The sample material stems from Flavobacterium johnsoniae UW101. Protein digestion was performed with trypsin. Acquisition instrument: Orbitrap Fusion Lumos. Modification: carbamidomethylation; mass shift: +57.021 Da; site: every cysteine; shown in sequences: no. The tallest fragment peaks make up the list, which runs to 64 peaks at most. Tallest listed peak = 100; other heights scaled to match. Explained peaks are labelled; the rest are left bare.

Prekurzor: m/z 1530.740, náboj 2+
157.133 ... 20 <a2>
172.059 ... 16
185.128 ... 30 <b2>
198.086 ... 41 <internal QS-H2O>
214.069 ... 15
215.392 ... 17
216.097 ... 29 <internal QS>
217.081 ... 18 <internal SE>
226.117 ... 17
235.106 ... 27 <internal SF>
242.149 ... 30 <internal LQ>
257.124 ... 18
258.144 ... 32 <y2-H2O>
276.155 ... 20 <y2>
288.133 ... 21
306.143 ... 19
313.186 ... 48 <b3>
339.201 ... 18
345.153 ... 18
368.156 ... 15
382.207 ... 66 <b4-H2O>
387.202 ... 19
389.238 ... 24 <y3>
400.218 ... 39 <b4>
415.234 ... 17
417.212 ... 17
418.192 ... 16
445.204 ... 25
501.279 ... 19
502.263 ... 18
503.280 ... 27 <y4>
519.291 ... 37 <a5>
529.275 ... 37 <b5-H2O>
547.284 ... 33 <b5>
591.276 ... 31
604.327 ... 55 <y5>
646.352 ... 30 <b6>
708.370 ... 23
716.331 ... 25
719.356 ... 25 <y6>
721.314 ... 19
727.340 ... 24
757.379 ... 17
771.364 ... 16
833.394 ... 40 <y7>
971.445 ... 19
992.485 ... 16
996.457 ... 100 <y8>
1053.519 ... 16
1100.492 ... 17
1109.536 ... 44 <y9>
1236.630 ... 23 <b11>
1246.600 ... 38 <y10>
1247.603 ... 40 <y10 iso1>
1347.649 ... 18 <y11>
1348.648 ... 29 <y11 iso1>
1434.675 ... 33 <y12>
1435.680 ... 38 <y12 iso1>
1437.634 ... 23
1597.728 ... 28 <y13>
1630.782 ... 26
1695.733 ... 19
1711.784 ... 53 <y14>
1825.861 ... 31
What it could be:
  ALQSFVSEFNLINYSTHIYNDTNIEK	0.99
Modified residues: none | Cleavages seen: 19 of 25 | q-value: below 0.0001 | Protein's organism: Flavobacterium johnsoniae | Precursor neutral mass: 3059.465 Da